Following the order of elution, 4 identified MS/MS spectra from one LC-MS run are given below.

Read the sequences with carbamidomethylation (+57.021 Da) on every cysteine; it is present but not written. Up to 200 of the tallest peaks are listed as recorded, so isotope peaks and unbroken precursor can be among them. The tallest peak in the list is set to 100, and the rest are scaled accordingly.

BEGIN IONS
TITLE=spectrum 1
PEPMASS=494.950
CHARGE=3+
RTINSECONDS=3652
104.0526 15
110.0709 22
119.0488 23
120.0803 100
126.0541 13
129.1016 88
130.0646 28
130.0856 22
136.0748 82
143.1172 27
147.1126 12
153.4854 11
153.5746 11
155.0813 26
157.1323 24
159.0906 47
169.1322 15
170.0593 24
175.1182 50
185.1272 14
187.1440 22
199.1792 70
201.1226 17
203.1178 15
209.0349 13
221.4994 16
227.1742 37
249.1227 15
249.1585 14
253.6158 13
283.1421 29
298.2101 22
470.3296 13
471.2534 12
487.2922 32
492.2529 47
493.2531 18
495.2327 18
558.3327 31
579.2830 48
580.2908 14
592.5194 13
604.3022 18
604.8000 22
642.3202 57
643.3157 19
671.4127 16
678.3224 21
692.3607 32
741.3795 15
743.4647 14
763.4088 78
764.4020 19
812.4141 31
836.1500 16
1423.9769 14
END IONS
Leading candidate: ARADLDVALAQIAR
Match probability: 90%
Formula: C63H111N21O20
Annotation:
| m/z | ion |
|---|---|
| 175.1182 | y1 |
| 487.2922 | y4 |
| 558.3327 | y5 |
| 671.4127 | y6 |
| 642.3202 | b6 |
| 741.3795 | b7 |
| 812.4141 | b8 |

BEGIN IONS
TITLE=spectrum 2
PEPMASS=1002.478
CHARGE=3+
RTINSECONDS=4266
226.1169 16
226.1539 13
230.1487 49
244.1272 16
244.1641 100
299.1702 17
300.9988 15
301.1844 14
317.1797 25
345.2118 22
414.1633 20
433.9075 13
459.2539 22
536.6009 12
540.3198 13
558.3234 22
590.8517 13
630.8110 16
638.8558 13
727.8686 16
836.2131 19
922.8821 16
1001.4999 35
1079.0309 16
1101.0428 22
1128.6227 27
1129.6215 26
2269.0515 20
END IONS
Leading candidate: TKSYYYGEEVGYWNHGDTALIVNTPK
Match probability: 90%
Formula: C138H197N33O43
Annotation:
| m/z | ion |
|---|---|
| 244.1641 | y2 |
| 345.2118 | y3 |
| 459.2539 | y4 |
| 558.3234 | y5 |
| 1128.6227 | y11 |
| 230.1487 | b2 |
| 317.1797 | b3 |
| 226.1539 | y2-H2O |
| 299.1702 | b3-H2O |
| 414.1633 | internal-SYY |
| 1129.6215 | y11 M+1 |

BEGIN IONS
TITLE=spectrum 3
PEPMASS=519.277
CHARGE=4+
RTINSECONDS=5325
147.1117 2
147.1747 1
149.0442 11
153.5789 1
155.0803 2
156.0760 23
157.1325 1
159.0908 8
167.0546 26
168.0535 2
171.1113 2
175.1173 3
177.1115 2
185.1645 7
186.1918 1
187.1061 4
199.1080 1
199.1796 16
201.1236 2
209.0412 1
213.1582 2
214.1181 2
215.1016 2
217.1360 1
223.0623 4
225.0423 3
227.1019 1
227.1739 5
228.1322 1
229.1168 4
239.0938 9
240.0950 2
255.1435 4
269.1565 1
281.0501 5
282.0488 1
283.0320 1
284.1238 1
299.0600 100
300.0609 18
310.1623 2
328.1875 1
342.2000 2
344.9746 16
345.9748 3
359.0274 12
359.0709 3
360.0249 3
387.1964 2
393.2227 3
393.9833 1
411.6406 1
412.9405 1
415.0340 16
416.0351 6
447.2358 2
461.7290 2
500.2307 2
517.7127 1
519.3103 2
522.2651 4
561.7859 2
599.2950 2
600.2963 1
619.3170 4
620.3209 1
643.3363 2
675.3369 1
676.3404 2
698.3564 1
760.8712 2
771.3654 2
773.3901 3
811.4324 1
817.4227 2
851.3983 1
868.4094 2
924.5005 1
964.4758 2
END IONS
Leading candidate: LLIDVIDDRHWVVGGMVH
Match probability: 90%
Formula: C94H148N26O25S
Annotation:
| m/z | ion |
|---|---|
| 156.0760 | y1 |
| 255.1435 | y2 |
| 500.2307 | y5 |
| 599.2950 | y6 |
| 698.3564 | y7 |
| 760.8712 | y13(2+) |
| 227.1739 | b2 |
| 199.1796 | a2 |
| 159.0908 | imm W |

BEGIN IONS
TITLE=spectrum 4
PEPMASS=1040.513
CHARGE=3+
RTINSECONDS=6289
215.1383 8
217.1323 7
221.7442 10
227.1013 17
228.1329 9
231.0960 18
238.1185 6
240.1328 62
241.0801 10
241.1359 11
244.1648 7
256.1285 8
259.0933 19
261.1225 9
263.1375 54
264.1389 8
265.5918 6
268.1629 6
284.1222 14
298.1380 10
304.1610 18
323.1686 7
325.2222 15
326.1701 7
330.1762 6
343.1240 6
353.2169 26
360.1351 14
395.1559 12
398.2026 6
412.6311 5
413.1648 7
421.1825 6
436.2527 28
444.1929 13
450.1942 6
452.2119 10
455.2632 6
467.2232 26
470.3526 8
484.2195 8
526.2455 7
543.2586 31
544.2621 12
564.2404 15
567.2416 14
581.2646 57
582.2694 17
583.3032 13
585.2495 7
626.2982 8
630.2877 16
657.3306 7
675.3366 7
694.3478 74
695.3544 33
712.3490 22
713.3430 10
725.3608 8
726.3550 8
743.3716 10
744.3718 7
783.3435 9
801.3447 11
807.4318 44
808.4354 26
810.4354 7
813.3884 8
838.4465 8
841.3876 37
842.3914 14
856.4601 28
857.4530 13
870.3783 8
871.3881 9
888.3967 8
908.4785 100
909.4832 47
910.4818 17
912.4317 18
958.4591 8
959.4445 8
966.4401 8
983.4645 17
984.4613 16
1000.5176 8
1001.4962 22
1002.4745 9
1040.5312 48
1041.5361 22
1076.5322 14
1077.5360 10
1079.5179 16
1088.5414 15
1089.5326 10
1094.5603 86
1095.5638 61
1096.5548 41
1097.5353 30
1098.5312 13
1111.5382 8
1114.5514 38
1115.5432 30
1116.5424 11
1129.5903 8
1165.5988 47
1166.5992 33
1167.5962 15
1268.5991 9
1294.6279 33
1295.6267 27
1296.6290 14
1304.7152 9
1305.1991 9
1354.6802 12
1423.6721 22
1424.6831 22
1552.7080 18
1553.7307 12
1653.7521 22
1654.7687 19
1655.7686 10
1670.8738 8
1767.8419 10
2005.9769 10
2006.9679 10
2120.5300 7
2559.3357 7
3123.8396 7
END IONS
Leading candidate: NGSPGTGMVSLIPAAITEEEAWTIINYER
Match probability: 99%
Formula: C137H215N35O46S
Annotation:
| m/z | ion |
|---|---|
| 304.1610 | y2 |
| 467.2232 | y3 |
| 581.2646 | y4 |
| 694.3478 | y5 |
| 807.4318 | y6 |
| 908.4785 | y7 |
| 1094.5603 | y8 |
| 1165.5988 | y9 |
| 583.3032 | y9(2+) |
| 1294.6279 | y10 |
| 1423.6721 | y11 |
| 712.3490 | y11(2+) |
| 1552.7080 | y12 |
| 1653.7521 | y13 |
| 2005.9769 | y17 |
| 801.3447 | b9 |
| 888.3967 | b10 |
| 1114.5514 | b12 |
| 450.1942 | y3-NH3 |
| 564.2404 | y4-NH3 |
| 1076.5322 | y8-H2O |
| 783.3435 | b9-H2O |
| 870.3783 | b10-H2O |
| 983.4645 | b11-H2O |
| 1097.5353 | b12-NH3 |
| 215.1383 | internal-IT |
| 228.1329 | internal-IN |
| 231.0960 | internal-TE |
| 238.1185 | internal-PGT-H2O |
| 240.1328 | internal-PAA |
| 241.0801 | internal-EE-H2O |
| 256.1285 | internal-PGT |
| 259.0933 | internal-EE |
| 353.2169 | internal-IPAA |
| 543.2586 | internal-PGTGMV |
| 241.1359 | internal-PAA M+1 |
| 544.2621 | internal-PGTGMV M+1 |
| 582.2694 | y4 M+1 |
| 695.3544 | y5 M+1 |
| 808.4354 | y6 M+1 |
| 909.4832 | y7 M+1 |
| 910.4818 | y7 M+2 |
| 984.4613 | b11-H2O M+1 |
| 1077.5360 | y8-H2O M+1 |
| 1095.5638 | y8 M+1 |
| 1098.5312 | b12-NH3 M+1 |
| 1166.5992 | y9 M+1 |
| 1167.5962 | y9 M+2 |
| 1295.6267 | y10 M+1 |
| 1296.6290 | y10 M+2 |
| 1424.6831 | y11 M+1 |
| 1654.7687 | y13 M+1 |
| 1655.7686 | y13 M+2 |
| 2006.9679 | y17 M+1 |

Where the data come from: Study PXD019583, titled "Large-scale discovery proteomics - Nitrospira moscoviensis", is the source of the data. The sample was taken from Nitrospira moscoviensis. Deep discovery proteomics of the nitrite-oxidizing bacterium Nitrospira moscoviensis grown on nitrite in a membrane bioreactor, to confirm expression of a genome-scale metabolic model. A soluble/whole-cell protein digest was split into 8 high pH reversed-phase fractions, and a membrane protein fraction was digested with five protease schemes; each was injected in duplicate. The digest was prepared with trypsin. Instrument of acquisition: Q Exactive.